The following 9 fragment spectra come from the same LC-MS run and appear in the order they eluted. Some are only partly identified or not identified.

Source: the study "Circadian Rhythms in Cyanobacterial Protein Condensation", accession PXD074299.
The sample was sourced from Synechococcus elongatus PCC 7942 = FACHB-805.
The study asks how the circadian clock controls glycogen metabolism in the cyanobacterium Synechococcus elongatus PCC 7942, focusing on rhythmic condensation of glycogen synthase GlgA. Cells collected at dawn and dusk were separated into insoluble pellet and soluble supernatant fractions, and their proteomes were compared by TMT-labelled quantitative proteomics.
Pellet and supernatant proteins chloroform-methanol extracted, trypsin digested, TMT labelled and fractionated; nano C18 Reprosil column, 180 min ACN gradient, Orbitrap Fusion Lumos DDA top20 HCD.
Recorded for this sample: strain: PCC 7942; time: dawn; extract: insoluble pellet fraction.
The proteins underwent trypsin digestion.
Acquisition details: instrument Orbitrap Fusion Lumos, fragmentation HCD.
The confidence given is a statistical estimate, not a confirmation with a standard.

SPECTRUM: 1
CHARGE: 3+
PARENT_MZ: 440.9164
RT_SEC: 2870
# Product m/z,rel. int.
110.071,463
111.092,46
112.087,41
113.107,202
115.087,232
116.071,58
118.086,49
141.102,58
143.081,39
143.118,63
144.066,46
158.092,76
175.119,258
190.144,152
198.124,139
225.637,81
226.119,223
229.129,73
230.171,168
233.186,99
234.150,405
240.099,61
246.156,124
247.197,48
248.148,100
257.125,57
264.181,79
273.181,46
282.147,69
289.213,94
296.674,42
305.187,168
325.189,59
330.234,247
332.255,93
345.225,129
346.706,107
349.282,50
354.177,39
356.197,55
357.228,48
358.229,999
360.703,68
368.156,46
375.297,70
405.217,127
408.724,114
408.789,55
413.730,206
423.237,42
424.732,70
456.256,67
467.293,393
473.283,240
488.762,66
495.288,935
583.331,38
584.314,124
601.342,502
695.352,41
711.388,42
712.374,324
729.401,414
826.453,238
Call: (tmt)-QHPQQQVAR (0.99)
Calculated mass: 1319.7261 Da
Bond coverage: 8 of 8
Annotated peaks:
ion	m/z
Imm-H	110.071
Imm-R-NH3	112.087
y1-NH3	158.092
y1	175.119
internal PQ-CO	198.124
internal PQ	226.119
y2-NH3	229.129
whole tag	230.171
y2	246.156
b2 2+	248.148
internal QQ	257.125
b3 2+	296.674
a1	330.234
y3	345.225
internal PQQ	354.177
internal QQV	356.197
b1	358.229
b4 2+	360.703
y7-NH3 2+	405.217
y7 2+	413.730
b5 2+	424.732
y4-NH3	456.256
a2	467.293
y4	473.283
b6 2+	488.762
b2	495.288
y5-NH3	584.314
y5	601.342
y6-NH3	712.374
y6	729.401
y7	826.453

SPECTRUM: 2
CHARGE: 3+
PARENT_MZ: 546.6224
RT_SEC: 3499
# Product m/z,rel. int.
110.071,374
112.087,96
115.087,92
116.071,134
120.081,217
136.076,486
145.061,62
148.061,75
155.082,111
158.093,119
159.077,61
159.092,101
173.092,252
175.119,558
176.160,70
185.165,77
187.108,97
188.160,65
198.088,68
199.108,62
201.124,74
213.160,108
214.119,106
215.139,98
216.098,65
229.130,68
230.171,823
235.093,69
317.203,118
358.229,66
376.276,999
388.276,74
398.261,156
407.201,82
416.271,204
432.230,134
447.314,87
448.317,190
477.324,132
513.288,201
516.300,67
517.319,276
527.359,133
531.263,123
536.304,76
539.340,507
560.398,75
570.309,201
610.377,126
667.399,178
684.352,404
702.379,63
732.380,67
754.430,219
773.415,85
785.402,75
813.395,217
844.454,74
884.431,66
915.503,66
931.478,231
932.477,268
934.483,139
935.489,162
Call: (tmt)-PADGNEASGAYK(tmt) (0.99)
Calculated mass: 1636.8462 Da
Bond coverage: 10 of 11
Annotated peaks:
ion	m/z
Imm-Y	136.076
internal ASG-H2O	198.088
internal ASG	216.098
whole tag	230.171
y1	376.276
b2	398.261
b3	513.288
y2	539.340
b4	570.309
y3	610.377
y4	667.399
b5	684.352
y5	754.430
a6	785.402
b6	813.395
b7	884.431

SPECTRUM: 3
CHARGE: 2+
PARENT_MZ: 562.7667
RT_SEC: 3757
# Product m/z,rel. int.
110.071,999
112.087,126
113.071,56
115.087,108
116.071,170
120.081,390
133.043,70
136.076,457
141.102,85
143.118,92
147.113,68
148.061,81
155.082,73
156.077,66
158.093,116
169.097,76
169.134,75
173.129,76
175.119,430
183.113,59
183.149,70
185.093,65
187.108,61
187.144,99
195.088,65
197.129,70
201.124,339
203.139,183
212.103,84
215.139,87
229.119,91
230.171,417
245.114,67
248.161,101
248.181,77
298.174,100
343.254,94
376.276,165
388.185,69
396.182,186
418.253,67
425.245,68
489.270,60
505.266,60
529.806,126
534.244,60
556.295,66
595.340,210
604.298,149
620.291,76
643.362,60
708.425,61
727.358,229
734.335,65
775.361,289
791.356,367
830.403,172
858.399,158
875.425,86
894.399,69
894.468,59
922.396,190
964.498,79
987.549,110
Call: (tmt)-MGADNGM(ox)LA (0.75)
Annotated peaks:
ion	m/z
y2	203.139
whole tag	230.171
b3	489.270
b4	604.298
b6	775.361
b7-CH4SO	858.399
a7	894.399
b7	922.396

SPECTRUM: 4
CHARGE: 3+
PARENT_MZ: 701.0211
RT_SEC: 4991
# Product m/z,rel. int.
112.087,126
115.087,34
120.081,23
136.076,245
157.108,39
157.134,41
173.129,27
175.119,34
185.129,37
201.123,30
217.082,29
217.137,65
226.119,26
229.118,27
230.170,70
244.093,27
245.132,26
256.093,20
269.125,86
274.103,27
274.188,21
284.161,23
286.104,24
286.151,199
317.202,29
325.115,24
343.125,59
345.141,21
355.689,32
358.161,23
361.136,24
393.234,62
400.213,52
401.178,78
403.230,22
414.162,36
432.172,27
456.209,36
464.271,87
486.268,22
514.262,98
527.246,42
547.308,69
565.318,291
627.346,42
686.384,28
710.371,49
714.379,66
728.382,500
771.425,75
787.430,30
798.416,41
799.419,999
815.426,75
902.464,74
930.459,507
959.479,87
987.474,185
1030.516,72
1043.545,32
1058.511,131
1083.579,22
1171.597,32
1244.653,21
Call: (tmt)-YATYAMLAGDTSILDE(-h2o)R (0.85)
Calculated mass: 2100.0400 Da
Bond coverage: 16 of 16
Annotated peaks:
ion	m/z
Imm-R-NH3	112.087
Imm-Y	136.076
y1-H2O	157.108
internal LA-CO	157.134
internal SI-CO	173.129
y1	175.119
internal LA	185.129
internal SI	201.123
internal DT	217.082
internal ML-CO	217.137
internal LD	229.118
whole tag	230.170
internal AGD	244.093
internal ML	245.132
internal GDT-H2O	256.093
y2-NH3	269.125
internal GDT	274.103
y2	286.151
internal AGDT	345.141
internal GDTS	361.136
b1	393.234
y3	401.178
b2	464.271
y4	514.262
b3-H2O	547.308
b3	565.318
y5	627.346
b4-H2O	710.371
y6	714.379
b4	728.382
a5	771.425
b5	799.419
y7	815.426
a6	902.464
b6	930.459
y9	987.474
b7	1043.545
y10	1058.511
b9	1171.597

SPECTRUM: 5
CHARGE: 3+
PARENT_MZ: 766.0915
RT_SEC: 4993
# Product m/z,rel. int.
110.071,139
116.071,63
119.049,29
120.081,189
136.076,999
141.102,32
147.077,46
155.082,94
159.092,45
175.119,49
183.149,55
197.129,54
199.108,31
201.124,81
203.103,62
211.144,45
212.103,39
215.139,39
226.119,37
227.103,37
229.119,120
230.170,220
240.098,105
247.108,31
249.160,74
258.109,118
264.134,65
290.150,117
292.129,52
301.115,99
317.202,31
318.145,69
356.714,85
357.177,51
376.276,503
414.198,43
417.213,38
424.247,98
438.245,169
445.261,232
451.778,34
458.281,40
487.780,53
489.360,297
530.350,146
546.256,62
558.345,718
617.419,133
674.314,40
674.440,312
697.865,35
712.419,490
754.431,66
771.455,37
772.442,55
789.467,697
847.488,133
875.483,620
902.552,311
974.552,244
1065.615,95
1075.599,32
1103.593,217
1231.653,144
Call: (tmt)-SQLPGYVEQYLN(deam)GQIK(tmt) (0.99)
Calculated mass: 2295.2516 Da
Bond coverage: 14 of 15
Annotated peaks:
ion	m/z
Imm-Y	136.076
internal PG	155.082
internal LP-CO	183.149
internal VE-CO	201.124
internal LP	211.144
internal VE	229.119
whole tag	230.170
internal EQ-H2O	240.098
internal EQ	258.109
internal QY-CO	264.134
internal QY	292.129
internal N(deam)GQ	301.115
b1	317.202
internal PGY	318.145
internal VEQ	357.177
y1	376.276
internal LN(deam)GQ	414.198
internal PGYV	417.213
b2	445.261
y6 2+	451.778
y2	489.360
a3	530.350
internal PGYVE	546.256
b3	558.345
y3	617.419
internal PGYVEQ	674.314
y4	674.440
b5	712.419
y5-NH3	772.442
y5	789.467
a6	847.488
b6	875.483
y6	902.552
b7	974.552
y7	1065.615
a8	1075.599
b8	1103.593
b9	1231.653

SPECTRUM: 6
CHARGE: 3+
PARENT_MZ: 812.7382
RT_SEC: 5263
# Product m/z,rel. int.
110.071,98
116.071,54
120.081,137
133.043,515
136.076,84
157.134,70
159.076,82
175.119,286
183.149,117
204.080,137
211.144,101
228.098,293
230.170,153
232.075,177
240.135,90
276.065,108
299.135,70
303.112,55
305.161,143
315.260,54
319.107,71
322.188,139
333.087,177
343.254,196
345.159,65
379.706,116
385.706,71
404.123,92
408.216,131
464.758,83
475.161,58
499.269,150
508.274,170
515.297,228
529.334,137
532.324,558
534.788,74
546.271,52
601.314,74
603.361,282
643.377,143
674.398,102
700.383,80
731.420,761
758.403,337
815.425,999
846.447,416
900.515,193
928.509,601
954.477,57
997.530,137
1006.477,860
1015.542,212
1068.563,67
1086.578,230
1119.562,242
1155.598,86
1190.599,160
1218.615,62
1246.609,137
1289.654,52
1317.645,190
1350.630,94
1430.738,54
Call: (tmt)-LWNN(deam)GISAC(cam)AIC(cam)DGAAPIFR (0.98)
Calculated mass: 2435.1929 Da
Bond coverage: 18 of 19
Annotated peaks:
ion	m/z
Imm-F	120.081
Imm-C(cam)	133.043
internal SA	159.076
y1	175.119
internal PI-CO	183.149
internal AC(cam)-CO	204.080
internal PI	211.144
whole tag	230.170
internal AC(cam)	232.075
internal AAP	240.135
internal C(cam)D	276.065
internal AC(cam)A	303.112
y2-NH3	305.161
a1	315.260
internal SAC(cam)	319.107
y2	322.188
internal C(cam)DG	333.087
b1	343.254
internal C(cam)AI	345.159
internal C(cam)DGA	404.123
y4-NH3	515.297
b2	529.334
y4	532.324
y5	603.361
b3	643.377
y6	674.398
y7	731.420
b4	758.403
b5	815.425
y8	846.447
a6	900.515
b6	928.509
b7-H2O	997.530
y9	1006.477
b7	1015.542
b8-H2O	1068.563
b8	1086.578
y10	1119.562
y11	1190.599
precursor 2+	1218.615
b9	1246.609
a10	1289.654
b10	1317.645
y12	1350.630
b11	1430.738

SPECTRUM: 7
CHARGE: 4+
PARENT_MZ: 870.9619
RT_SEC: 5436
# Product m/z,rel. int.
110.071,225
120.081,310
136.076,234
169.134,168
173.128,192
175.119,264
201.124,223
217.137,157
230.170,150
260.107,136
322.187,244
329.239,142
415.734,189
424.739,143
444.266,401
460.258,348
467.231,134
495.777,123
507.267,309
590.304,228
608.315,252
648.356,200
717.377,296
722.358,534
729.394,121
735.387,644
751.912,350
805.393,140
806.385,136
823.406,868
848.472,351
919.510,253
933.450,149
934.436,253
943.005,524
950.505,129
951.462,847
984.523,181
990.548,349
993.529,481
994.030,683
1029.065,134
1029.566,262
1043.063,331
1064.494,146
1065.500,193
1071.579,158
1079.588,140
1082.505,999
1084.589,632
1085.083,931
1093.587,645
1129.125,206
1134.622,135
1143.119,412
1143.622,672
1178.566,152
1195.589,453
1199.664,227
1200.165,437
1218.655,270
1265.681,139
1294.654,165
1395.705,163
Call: (tmt)-VN(deam)GFSIAAIDQRPGLDTVTVLMQTNTGQFR at M+1 (0.90)
Calculated mass: 3478.8081 Da
Bond coverage: 22 of 29
Annotated peaks:
ion	m/z
Imm-F	120.081
internal SI-CO	173.128
y1	175.119
internal SI	201.124
whole tag	230.170
internal MQ	260.107
y2	322.187
b1	329.239
b2	444.266
y8-H2O 2+	467.231
y4	507.267
y5-H2O	590.304
y5	608.315
b4	648.356
b5-H2O	717.377
y6	722.358
b5	735.387
b12 2+	751.912
y7-H2O	805.393
y7-NH3	806.385
y7	823.406
b6	848.472
b7	919.510
y8-H2O	933.450
y8-NH3	934.436
b16 2+	943.005
y8	951.462
b17-H2O 2+	984.523
b8	990.548
b17 2+	993.529
b17 2+ iso1	994.030
b18 2+	1043.063
y9-H2O	1064.494
y9-H2O iso1	1065.500
y9	1082.505
b19-H2O 2+	1084.589
b19-NH3 2+	1085.083
b19 2+	1093.587
b20 2+	1143.119
b20 2+ iso1	1143.622
y10-NH3	1178.566
y10	1195.589
b21 2+	1199.664
b21 2+ iso1	1200.165
b10	1218.655
y11	1294.654
y12	1395.705

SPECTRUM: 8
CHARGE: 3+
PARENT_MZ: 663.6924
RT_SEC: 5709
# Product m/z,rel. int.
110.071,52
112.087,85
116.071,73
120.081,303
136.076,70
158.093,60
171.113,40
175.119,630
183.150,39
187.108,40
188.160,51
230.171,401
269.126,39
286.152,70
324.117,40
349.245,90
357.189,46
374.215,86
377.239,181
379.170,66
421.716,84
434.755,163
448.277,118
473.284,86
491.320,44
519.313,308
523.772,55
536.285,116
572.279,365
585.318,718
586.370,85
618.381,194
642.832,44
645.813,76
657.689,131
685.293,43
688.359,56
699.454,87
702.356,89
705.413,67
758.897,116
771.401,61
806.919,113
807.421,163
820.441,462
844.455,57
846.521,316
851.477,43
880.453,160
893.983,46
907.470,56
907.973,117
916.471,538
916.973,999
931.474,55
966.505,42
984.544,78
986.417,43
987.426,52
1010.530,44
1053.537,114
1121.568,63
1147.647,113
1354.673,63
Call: (tmt)-FAAVSDVSDFLLVAQR with a sodium ion in place of a proton (+21.982 Da); the site is not settled (0.90)
Annotated peaks:
ion	m/z
Imm-R-NH3	112.087
Imm-F	120.081
y1-NH3	158.093
internal AV	171.113
y1	175.119
internal VS	187.108
whole tag	230.171
y2-NH3	286.152
internal VSD(na)	324.117
a1	349.245
y3-NH3	357.189
y3	374.215
b1	377.239
b2	448.277
y4	473.284
a3	491.320
b3	519.313
y10 2+	585.318
y5	586.370
b4	618.381
y11 2+	642.832
precursor-H2O 3+	657.689
y6	699.454
b5	705.413
y14 2+	771.401
y15 2+	806.919
y15 2+ iso1	807.421
b6	820.441
y7	846.521
y8-NH3	966.505
y9-NH3	1053.537
y12-NH3	1354.673

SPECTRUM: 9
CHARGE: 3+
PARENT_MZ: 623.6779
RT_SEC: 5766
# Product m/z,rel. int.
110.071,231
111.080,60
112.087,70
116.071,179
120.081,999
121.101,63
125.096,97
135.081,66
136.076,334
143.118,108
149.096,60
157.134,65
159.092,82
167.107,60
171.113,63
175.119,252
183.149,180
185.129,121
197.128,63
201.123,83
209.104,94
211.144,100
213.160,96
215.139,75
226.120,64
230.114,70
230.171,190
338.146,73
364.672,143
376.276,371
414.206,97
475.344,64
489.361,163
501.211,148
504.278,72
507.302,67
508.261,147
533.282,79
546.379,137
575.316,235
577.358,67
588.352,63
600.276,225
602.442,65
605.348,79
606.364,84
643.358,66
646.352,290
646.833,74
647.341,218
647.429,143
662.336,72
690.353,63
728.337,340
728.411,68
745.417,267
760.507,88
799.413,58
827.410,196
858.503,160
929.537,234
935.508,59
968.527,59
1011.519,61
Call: HAEYVQVLALVAASLER (0.99)
Calculated mass: 1868.0156 Da
Bond coverage: 13 of 16
Annotated peaks:
ion	m/z
Imm-H	110.071
Imm-R-NH3	112.087
Imm-Y	136.076
y1	175.119
b2	209.104
internal AAS	230.114
b3	338.146
b6 2+	364.672
b7 2+	414.206
b4	501.211
y4	504.278
y5	575.316
b5	600.276
y6	646.352
b6	728.337
y7	745.417
a7	799.413
b7	827.410
y8	858.503
y9	929.537
b9	1011.519